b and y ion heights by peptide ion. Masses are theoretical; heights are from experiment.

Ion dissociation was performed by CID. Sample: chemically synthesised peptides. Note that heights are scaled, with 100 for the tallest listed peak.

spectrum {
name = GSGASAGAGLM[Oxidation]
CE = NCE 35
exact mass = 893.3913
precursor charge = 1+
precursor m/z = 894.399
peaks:
m/z: 279.14 Int.: 5 y2
m/z: 336.16 Int.: 8 y3
m/z: 407.20 Int.: 15 y4
m/z: 431.19 Int.: 3 b6
m/z: 464.22 Int.: 69 y5
m/z: 488.21 Int.: 5 b7
m/z: 535.25 Int.: 49 y6
m/z: 559.25 Int.: 31 b8
m/z: 616.27 Int.: 13 b9
m/z: 622.29 Int.: 26 y7
m/z: 693.32 Int.: 100 y8
m/z: 729.35 Int.: 92 b10
m/z: 837.38 Int.: 5 y10
}

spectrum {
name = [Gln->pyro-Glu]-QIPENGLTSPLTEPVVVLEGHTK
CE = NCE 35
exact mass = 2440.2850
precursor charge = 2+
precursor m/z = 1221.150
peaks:
m/z: 442.24 Int.: 6 y4
m/z: 565.26 Int.: 2 b5
m/z: 571.28 Int.: 6 y5
m/z: 604.34 Int.: 2 y11++
m/z: 622.28 Int.: 33 b6
m/z: 654.86 Int.: 1 y12++
m/z: 684.37 Int.: 15 y6
m/z: 735.37 Int.: 11 b7
m/z: 759.93 Int.: 4 y14++
m/z: 783.44 Int.: 16 y7
m/z: 803.45 Int.: 5 y15++
m/z: 836.41 Int.: 5 b8
m/z: 853.97 Int.: 1 y16++
m/z: 882.50 Int.: 11 y8
m/z: 910.51 Int.: 3 y17++
m/z: 923.45 Int.: 2 b9
m/z: 939.02 Int.: 5 y18++
m/z: 981.57 Int.: 2 y9
m/z: 996.04 Int.: 10 y19++
m/z: 1060.57 Int.: 6 y20++
m/z: 1078.63 Int.: 75 y10
m/z: 1097.57 Int.: 1 b21++
m/z: 1109.09 Int.: 79 y21++
m/z: 1133.58 Int.: 1 b11
m/z: 1207.67 Int.: 15 y11
m/z: 1308.72 Int.: 25 y12
m/z: 1421.80 Int.: 5 y13
m/z: 1460.73 Int.: 2 b14
m/z: 1518.85 Int.: 100 y14
m/z: 1605.88 Int.: 38 y15
m/z: 1706.93 Int.: 27 y16
m/z: 1820.02 Int.: 2 y17
m/z: 1877.04 Int.: 2 y18
}

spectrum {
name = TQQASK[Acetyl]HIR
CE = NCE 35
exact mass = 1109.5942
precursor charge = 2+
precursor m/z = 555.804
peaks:
m/z: 175.12 Int.: 16 y1
m/z: 230.11 Int.: 43 b2
m/z: 288.20 Int.: 18 y2
m/z: 298.19 Int.: 3 y4++
m/z: 341.70 Int.: 13 y5++
m/z: 343.68 Int.: 5 b6++
m/z: 358.17 Int.: 18 b3
m/z: 377.22 Int.: 4 y6++
m/z: 412.21 Int.: 28 b7++
m/z: 425.26 Int.: 40 y3
m/z: 429.21 Int.: 15 b4
m/z: 441.25 Int.: 45 y7++
m/z: 468.75 Int.: 9 b8++
m/z: 505.28 Int.: 28 y8++
m/z: 516.24 Int.: 38 b5
m/z: 595.37 Int.: 24 y4
m/z: 682.40 Int.: 55 y5
m/z: 686.35 Int.: 14 b6
m/z: 753.44 Int.: 76 y6
m/z: 823.41 Int.: 15 b7
m/z: 881.50 Int.: 100 y7
m/z: 936.49 Int.: 38 b8
}

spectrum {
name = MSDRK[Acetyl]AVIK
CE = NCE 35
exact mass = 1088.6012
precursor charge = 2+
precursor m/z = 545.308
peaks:
m/z: 260.20 Int.: 21 y2
m/z: 334.11 Int.: 1 b3
m/z: 359.27 Int.: 4 y3
m/z: 366.18 Int.: 6 b6++
m/z: 378.76 Int.: 31 y6++
m/z: 415.71 Int.: 9 b7++
m/z: 430.30 Int.: 3 y4
m/z: 436.27 Int.: 4 y7++
m/z: 472.26 Int.: 4 b8++
m/z: 479.79 Int.: 7 y8++
m/z: 490.21 Int.: 3 b4
m/z: 600.41 Int.: 4 y5
m/z: 660.31 Int.: 3 b5
m/z: 731.35 Int.: 20 b6
m/z: 756.51 Int.: 2 y6
m/z: 830.42 Int.: 100 b7
m/z: 871.54 Int.: 2 y7
m/z: 943.50 Int.: 77 b8
m/z: 958.57 Int.: 3 y8
}

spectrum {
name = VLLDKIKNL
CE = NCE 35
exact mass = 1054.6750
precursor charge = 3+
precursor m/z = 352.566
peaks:
m/z: 213.16 Int.: 17 b2
m/z: 244.17 Int.: 2 y4++
m/z: 308.21 Int.: 4 y5++
m/z: 365.73 Int.: 3 y6++
m/z: 374.24 Int.: 2 y3
m/z: 422.27 Int.: 100 y7++
m/z: 462.80 Int.: 4 b8++
m/z: 478.81 Int.: 35 y8++
m/z: 487.32 Int.: 2 y4
}

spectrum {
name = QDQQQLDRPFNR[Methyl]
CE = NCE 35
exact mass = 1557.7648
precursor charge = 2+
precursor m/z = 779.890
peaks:
m/z: 303.18 Int.: 1 y2
m/z: 372.15 Int.: 5 b3
m/z: 450.25 Int.: 1 y3
m/z: 466.26 Int.: 2 y7++
m/z: 500.21 Int.: 2 b4
m/z: 530.29 Int.: 3 y8++
m/z: 547.30 Int.: 14 y4
m/z: 594.32 Int.: 7 y9++
m/z: 628.27 Int.: 3 b5
m/z: 628.80 Int.: 6 b10++
m/z: 658.35 Int.: 100 y10++
m/z: 685.83 Int.: 16 b11++
m/z: 703.40 Int.: 39 y5
m/z: 715.86 Int.: 11 y11++
m/z: 741.35 Int.: 2 b6
m/z: 856.38 Int.: 13 b7
m/z: 1012.48 Int.: 6 b8
m/z: 1256.60 Int.: 1 b10
m/z: 1370.64 Int.: 3 b11
}

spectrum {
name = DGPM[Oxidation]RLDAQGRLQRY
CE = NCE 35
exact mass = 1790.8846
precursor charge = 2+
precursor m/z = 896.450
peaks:
m/z: 686.33 Int.: 7 b6
m/z: 688.38 Int.: 1 y11++
m/z: 727.86 Int.: 8 b13++
m/z: 735.43 Int.: 1 y5
m/z: 801.36 Int.: 12 b7
m/z: 805.91 Int.: 44 b14++
m/z: 810.43 Int.: 5 y13++
m/z: 838.94 Int.: 100 y14++
m/z: 991.54 Int.: 22 y8
}

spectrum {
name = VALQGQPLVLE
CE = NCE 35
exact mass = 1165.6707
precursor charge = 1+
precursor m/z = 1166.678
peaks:
m/z: 469.28 Int.: 2 b5
m/z: 570.35 Int.: 37 y5
m/z: 597.34 Int.: 16 b6
m/z: 698.41 Int.: 2 y6
m/z: 755.43 Int.: 5 y7
m/z: 807.47 Int.: 17 b8
m/z: 883.49 Int.: 6 y8
m/z: 906.54 Int.: 100 b9
m/z: 996.57 Int.: 14 y9
m/z: 1019.62 Int.: 74 b10
}

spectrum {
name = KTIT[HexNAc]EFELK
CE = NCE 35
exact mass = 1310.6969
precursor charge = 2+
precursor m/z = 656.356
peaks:
m/z: 230.15 Int.: 2 b2
m/z: 260.20 Int.: 43 y2
m/z: 343.23 Int.: 3 b3
m/z: 389.24 Int.: 2 y3
m/z: 536.31 Int.: 15 y4
m/z: 647.36 Int.: 100 b4
m/z: 665.35 Int.: 5 y5
m/z: 776.40 Int.: 4 b5
m/z: 969.48 Int.: 10 y6
m/z: 1052.51 Int.: 52 b7
m/z: 1082.56 Int.: 15 y7
m/z: 1165.60 Int.: 13 b8
m/z: 1183.61 Int.: 58 y8
}

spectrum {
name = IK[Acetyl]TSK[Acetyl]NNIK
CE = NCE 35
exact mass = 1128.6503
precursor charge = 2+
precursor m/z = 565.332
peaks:
m/z: 236.64 Int.: 2 b4++
m/z: 260.20 Int.: 1 y2
m/z: 284.20 Int.: 28 b2
m/z: 374.24 Int.: 2 y3
m/z: 385.24 Int.: 9 b3
m/z: 488.28 Int.: 5 y4
m/z: 492.28 Int.: 2 b8++
m/z: 508.79 Int.: 17 y8++
m/z: 642.38 Int.: 2 b5
m/z: 658.39 Int.: 3 y5
m/z: 745.42 Int.: 19 y6
m/z: 846.47 Int.: 100 y7
m/z: 870.47 Int.: 2 b7
m/z: 983.55 Int.: 4 b8
m/z: 1016.57 Int.: 1 y8
}

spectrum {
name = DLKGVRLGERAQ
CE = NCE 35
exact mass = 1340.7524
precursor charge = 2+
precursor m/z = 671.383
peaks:
m/z: 357.21 Int.: 1 b3
m/z: 374.21 Int.: 4 y3
m/z: 484.78 Int.: 2 b9++
m/z: 493.28 Int.: 4 y9++
m/z: 513.30 Int.: 1 b5
m/z: 557.33 Int.: 4 y10++
m/z: 560.28 Int.: 3 y5
m/z: 562.83 Int.: 8 b10++
m/z: 598.35 Int.: 6 b11++
m/z: 613.87 Int.: 100 y11++
m/z: 839.51 Int.: 1 b8
m/z: 968.55 Int.: 15 b9
m/z: 985.55 Int.: 2 y9
m/z: 1195.69 Int.: 1 b11
}

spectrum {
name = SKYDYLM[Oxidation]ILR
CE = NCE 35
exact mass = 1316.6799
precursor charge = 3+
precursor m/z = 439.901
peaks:
m/z: 175.12 Int.: 13 y1
m/z: 190.10 Int.: 2 b3++
m/z: 201.15 Int.: 10 y3++
m/z: 216.13 Int.: 14 b2
m/z: 247.62 Int.: 4 b4++
m/z: 274.66 Int.: 31 y4++
m/z: 288.20 Int.: 28 y2
m/z: 329.15 Int.: 6 b5++
m/z: 331.21 Int.: 30 y5++
m/z: 379.20 Int.: 5 b3
m/z: 385.69 Int.: 69 b6++
m/z: 401.29 Int.: 72 y3
m/z: 412.74 Int.: 100 y6++
m/z: 459.21 Int.: 72 b7++
m/z: 470.25 Int.: 2 y7++
m/z: 494.22 Int.: 8 b4
m/z: 515.75 Int.: 12 b8++
m/z: 548.32 Int.: 99 y4
m/z: 551.78 Int.: 38 y8++
m/z: 572.29 Int.: 7 b9++
m/z: 615.83 Int.: 5 y9++
m/z: 657.29 Int.: 33 b5
m/z: 661.41 Int.: 4 y5
m/z: 770.37 Int.: 14 b6
m/z: 917.41 Int.: 4 b7
}